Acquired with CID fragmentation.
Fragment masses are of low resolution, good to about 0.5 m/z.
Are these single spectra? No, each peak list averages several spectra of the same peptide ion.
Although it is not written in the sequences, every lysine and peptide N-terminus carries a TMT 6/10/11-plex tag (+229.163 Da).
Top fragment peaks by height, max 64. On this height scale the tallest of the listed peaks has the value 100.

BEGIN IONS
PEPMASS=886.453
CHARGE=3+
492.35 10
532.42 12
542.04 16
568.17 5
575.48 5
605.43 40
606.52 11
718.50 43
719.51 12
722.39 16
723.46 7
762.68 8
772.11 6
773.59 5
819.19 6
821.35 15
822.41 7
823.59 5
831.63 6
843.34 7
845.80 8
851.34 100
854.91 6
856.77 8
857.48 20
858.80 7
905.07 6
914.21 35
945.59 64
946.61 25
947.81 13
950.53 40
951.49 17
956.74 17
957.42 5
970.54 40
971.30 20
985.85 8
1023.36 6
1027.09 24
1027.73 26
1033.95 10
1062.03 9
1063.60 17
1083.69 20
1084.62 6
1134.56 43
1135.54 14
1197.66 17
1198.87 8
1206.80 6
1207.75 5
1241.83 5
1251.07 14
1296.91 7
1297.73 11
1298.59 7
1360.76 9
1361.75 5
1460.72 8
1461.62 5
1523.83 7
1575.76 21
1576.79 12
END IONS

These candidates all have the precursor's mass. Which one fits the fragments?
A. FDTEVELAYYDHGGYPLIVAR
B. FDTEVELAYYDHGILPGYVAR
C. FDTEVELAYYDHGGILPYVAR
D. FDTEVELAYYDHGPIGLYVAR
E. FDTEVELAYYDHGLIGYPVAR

Best fit: C

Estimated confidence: near certain, 99%
Fragment matches: b2 at 492.35, y14 3+ or b7 2+ at 532.42, y10 2+ at 542.04, y5 at 605.43, y5 isotope at 606.52, y6 at 718.50, y6 isotope at 719.51, b4 at 722.39, b4 isotope at 723.46, y13 2+ at 762.68, b5 at 821.35, b5 isotope at 822.41, y7 at 831.63, b12 2+ at 856.77, b14-H2O 2+ at 905.07, b14 2+ at 914.21, y9 at 945.59, y9 isotope at 946.61, b6 at 950.53, b6 isotope at 951.49, b15 2+ at 970.54, b16 2+ at 1027.09, b7 at 1063.60, y19 2+ at 1083.69, b8 at 1134.56, b8 isotope at 1135.54, y11 at 1197.66, b19 2+ at 1206.80, b9 at 1297.73, b9 isotope at 1298.59, y12 at 1360.76, y12 isotope at 1361.75, b10 at 1460.72, b10 isotope at 1461.62, y13 at 1523.83, b11 at 1575.76, b11 isotope at 1576.79